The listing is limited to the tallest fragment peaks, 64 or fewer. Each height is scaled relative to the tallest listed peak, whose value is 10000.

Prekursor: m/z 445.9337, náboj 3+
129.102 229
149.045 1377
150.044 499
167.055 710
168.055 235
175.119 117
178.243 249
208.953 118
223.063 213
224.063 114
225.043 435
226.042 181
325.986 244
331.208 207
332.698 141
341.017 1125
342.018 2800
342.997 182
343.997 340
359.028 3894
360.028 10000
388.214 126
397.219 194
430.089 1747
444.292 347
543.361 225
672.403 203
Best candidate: LRHEKEVLGVR (prob. 0.90)
PTMs: none
Calculated mass: 1334.7783 Da
Matched intensity: 6%
Protein: GRIP1-associated protein 1 (GRIPAP1, Q4V328)
Residues: 456-466
Organism: Homo sapiens
Observed mass: 1334.779 Da
Order not fixed by the main ion series: L1-K5, G9-V10
Interpreted peaks: 175.119 y1; 331.208 y3; 444.292 y4; 543.361 y5; 672.403 y6; 332.698 b5++; 397.219 b6++; 388.214 b6-H2O++

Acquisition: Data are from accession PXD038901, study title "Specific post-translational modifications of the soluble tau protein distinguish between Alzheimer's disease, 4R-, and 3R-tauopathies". Material from Homo sapiens was analysed. Sample details: material: post mortem brain cortex. For digestion, trypsin was used. The mass spectrometer used was Orbitrap Fusion Lumos, with HCD as the fragmentation method.